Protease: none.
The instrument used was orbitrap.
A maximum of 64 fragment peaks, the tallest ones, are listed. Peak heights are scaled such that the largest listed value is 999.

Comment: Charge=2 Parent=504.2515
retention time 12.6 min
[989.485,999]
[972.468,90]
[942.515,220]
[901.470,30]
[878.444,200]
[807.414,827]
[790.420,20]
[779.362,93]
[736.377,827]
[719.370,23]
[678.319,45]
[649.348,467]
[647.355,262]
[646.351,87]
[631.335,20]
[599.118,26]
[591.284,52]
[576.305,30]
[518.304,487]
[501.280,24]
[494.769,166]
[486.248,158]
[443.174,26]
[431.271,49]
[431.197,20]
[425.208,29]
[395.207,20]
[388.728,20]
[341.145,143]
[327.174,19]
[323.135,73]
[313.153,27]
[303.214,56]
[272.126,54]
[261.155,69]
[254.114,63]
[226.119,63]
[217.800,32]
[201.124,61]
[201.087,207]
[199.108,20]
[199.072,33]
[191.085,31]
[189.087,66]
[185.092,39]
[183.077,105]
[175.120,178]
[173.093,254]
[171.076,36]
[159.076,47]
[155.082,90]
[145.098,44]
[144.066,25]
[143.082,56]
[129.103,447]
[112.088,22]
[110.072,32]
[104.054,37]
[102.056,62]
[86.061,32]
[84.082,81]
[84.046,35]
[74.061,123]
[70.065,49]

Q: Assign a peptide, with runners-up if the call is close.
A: EAASMSQKR - 0.99

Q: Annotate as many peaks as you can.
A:
y6: 736.38
y7: 807.41
y4: 518.30
y5: 649.35
a2: 173.09
b2: 201.09
y8: 878.44
y1: 175.12
b4-H2O: 341.15
b2-H2O: 183.08
K-NH3 immonium: 84.08
b3-H2O: 254.11
a1: 102.06
internal-AA: 143.08
y2: 303.21
b3: 272.13
y3: 431.27
internal-AS: 159.08
M immonium: 104.05
E-H2O immonium: 84.05
y4-NH3: 501.28
R-NH3 immonium: 112.09
y5-H2O: 631.34
y7-H2O++: 395.21

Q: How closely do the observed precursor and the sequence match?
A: m/z (calc) = 504.2506; error = +1.9 ppm.